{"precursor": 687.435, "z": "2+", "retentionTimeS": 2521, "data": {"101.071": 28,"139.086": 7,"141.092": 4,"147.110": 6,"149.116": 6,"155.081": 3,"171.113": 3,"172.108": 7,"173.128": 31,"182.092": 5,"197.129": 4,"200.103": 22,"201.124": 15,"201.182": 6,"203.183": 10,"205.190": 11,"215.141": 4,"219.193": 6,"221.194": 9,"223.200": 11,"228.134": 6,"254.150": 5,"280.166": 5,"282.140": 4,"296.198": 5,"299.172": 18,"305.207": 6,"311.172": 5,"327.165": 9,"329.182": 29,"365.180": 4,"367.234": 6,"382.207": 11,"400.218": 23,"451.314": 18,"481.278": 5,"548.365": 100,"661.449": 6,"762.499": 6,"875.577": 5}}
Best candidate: TVQAVLTIPK(+304.21)
Certainty: 99%
Alternative assignments: none in contention
Modifications: an iTRAQ 8-plex tag on K10; Matched intensity: 71%; Cleavages seen: 8 of 9; Neutral mass: 1372.855 Da
Peak labels:
451.31 → y1
548.37 → y2
661.45 → y3
762.50 → y4
875.58 → y5
201.12 → b2
329.18 → b3
400.22 → b4
311.17 → b3-H2O
382.21 → b4-H2O
481.28 → b5-H2O
173.13 → a2
171.11 → int AV
172.11 → int QA-CO
200.10 → int QA
228.13 → int VQ
299.17 → int VQA
101.07 → Q immonium

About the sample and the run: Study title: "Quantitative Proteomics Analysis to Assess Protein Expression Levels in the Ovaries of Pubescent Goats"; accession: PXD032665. Species of origin: Capra hircus. Experimental condition: strain: Anhui white goat; material: ovary; itraq mix: prepubertal and pubertal ovaries. Proteolysis: trypsin. Acquisition instrument: Q Exactive HF.